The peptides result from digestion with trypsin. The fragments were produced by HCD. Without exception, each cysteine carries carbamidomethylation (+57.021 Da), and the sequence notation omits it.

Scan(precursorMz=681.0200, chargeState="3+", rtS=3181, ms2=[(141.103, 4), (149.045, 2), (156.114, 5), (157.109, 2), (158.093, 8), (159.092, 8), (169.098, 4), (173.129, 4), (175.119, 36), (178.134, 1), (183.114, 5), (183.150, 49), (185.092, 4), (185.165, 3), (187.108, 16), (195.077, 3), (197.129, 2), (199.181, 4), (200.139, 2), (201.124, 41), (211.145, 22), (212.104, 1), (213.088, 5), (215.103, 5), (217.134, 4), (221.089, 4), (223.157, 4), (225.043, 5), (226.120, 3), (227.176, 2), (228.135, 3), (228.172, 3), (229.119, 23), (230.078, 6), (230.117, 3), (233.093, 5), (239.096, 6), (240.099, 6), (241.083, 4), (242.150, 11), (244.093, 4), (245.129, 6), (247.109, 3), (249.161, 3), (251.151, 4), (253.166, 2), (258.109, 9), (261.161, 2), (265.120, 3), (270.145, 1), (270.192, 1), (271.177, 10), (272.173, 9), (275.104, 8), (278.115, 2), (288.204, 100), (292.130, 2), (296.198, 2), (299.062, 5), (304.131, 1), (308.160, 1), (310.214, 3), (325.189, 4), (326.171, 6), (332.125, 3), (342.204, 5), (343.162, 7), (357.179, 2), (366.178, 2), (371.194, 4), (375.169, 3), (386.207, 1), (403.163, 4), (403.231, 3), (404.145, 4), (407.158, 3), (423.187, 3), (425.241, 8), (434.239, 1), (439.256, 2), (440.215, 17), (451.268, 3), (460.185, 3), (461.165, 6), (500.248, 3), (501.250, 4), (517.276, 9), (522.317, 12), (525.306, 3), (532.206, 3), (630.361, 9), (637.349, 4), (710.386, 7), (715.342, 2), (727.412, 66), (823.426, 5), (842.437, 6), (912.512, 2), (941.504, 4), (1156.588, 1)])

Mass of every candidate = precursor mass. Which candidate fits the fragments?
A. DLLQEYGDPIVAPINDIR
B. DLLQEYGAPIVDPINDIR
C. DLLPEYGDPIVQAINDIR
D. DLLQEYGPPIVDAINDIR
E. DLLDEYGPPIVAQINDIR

Best fit: B
Matching the b and y ions to the spectrum gives 8 for A, 10 for B, 8 for C, 7 for D and 7 for E.

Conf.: 90%
Identified fragments:
141.10: AP-CO internal
157.11: y1-H2O
158.09: y1-NH3
169.10: AP internal
175.12: y1
183.15: PI-CO internal
185.09: DP-CO internal
187.11: VD-CO internal
199.18: LL-CO internal
200.14: IN-CO internal
201.12: a2
211.15: PI internal
213.09: DP internal
215.10: VD internal
226.12: GAP internal
227.18: LL internal
228.14: IN internal
229.12: b2
230.08: ND internal
240.10: QE-H2O internal
242.15: LQ internal
258.11: QE internal
270.19: y2-H2O
271.18: y2-NH3
288.20: y2
292.13: YGA internal
310.21: PIV internal
325.19: PIN internal
326.17: DPI internal
342.20: b3
343.16: IND internal
371.19: LQE internal
386.21: y3-NH3
403.23: y3
425.24: PIVD internal
440.22: DPIN internal
500.25: y4-NH3
517.28: y4
630.36: y5
710.39: y6-NH3
727.41: y6
842.44: y7
941.50: y8